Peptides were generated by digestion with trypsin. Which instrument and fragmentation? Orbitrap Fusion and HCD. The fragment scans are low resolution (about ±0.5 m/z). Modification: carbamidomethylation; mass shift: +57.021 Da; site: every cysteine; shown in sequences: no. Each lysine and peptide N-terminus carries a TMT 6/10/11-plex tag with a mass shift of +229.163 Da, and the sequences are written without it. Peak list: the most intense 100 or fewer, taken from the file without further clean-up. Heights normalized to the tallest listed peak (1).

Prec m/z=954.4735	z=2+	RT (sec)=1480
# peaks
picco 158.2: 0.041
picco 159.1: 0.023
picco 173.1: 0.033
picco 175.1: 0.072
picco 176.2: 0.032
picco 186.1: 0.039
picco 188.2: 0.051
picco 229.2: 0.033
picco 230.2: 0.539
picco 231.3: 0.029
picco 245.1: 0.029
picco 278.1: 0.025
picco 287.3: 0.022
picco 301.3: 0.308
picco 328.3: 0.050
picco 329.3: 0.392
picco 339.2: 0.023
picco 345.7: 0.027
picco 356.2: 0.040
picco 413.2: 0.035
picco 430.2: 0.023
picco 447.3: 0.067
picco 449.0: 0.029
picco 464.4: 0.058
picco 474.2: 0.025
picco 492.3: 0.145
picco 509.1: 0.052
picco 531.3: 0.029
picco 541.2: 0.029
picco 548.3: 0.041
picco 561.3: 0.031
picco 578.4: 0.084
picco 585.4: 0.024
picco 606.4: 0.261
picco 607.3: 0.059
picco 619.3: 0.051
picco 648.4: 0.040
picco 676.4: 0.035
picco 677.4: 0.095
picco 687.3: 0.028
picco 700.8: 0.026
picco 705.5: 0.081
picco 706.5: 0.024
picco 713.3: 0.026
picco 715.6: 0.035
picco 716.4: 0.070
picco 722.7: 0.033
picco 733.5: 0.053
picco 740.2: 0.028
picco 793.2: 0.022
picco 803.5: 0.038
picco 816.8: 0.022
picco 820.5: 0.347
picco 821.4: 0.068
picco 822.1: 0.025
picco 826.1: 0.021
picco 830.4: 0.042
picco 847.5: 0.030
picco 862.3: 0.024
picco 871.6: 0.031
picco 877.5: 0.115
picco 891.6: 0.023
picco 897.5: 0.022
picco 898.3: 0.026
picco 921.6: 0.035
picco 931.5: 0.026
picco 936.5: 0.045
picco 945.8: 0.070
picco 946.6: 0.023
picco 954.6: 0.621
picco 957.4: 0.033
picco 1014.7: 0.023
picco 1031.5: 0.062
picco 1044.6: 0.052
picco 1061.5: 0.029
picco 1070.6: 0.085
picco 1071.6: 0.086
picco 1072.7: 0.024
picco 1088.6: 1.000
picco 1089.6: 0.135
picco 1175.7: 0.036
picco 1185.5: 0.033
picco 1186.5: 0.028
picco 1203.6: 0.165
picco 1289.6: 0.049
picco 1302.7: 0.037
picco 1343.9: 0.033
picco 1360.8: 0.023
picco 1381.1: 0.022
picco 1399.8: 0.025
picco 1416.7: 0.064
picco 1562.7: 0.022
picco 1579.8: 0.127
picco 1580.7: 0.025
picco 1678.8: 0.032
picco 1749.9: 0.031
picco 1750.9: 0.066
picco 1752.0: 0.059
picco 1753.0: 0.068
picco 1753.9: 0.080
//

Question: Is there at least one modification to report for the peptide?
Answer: Negative.

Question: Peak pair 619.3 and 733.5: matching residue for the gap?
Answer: The step is 114.2; asparagine (N) has residue mass 114.0 and matches it.

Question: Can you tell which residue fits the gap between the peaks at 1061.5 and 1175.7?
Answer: The distance between the peaks is 114.2, which fits the residue mass of asparagine (N), 114.0.

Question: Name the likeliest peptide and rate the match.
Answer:
* VYNVDGPSNNATGQSR (prob. 0.99)

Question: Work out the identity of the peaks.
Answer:
y1-NH3 158.2
y1 175.1
y2-NH3 245.1
a1 301.3
b1 329.3
y4-NH3 430.2
y4 447.3
a2 464.4
b2-H2O 474.2
b2 492.3
y5-NH3 531.3
y5 548.3
a3 578.4
b3 606.4
b3 iso1 607.3
y6 619.3
a4 677.4
b4 705.5
b4 iso1 706.5
y7-NH3 716.4
y7 733.5
b5-NH3 803.5
b5 820.5
b5 iso1 821.4
y8-NH3 830.4
y8 847.5
b6 877.5
y10 1031.5
b8-NH3 1044.6
b8 1061.5
y11-H2O 1070.6
y11-NH3 1071.6
y11-NH3 iso1 1072.7
y11 1088.6
y11 iso1 1089.6
b9 1175.7
y12-H2O 1185.5
y12 1203.6
b10 1289.6
y13 1302.7
b11 1360.8
y14 1416.7
y15-NH3 1562.7
y15 1579.8
y15 iso1 1580.7

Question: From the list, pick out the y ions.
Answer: y1, y4, y5, y6, y7, y8, y10, y11, y12, y13, y14 and y15.

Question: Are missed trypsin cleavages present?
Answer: Missed cleavages: none.

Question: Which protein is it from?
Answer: Vang-like protein 1 (VANGL1, Q8TAA9), residues 311 to 326.